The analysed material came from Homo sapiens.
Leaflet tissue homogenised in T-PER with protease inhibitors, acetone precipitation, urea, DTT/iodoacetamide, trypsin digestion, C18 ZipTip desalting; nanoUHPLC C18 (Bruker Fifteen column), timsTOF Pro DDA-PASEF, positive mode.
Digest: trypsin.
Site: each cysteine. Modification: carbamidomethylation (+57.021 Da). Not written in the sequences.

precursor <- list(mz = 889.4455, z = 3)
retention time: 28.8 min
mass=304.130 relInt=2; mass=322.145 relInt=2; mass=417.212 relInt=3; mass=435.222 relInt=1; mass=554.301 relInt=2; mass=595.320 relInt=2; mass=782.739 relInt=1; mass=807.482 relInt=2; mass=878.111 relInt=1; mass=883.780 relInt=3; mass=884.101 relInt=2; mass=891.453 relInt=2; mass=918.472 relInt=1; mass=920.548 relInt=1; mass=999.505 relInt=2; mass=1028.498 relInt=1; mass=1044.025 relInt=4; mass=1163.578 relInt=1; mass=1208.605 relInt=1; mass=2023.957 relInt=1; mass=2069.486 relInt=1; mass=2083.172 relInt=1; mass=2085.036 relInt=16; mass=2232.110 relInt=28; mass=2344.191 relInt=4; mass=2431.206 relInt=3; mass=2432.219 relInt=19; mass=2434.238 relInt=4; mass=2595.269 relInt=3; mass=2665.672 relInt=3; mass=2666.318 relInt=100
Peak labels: precursor 2666.318, y18 2232.110, y20 2432.219, y17 2085.036, precursor-NH3³⁺ 883.780, b4-H2O 417.212, y21 2595.269, b3-H2O 304.130, y4 595.320, b3 322.145, y16²⁺ 999.505, y6 807.482, b4 435.222, y7 920.548
Candidate: AYSLFSYNTQGRDNELLVYKER
Confidence in the match: high, 90%
Modified residues: none
Elemental formula: C119H180N32O38
Intensity explained: 84%
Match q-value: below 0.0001
Source protein: Serum amyloid P-component (APCS, P02743)
Species: Homo sapiens
Precursor neutral mass: 2665.315 Da
Residues whose order the peaks leave open: Y7-E15, L17-V18, Y19-R22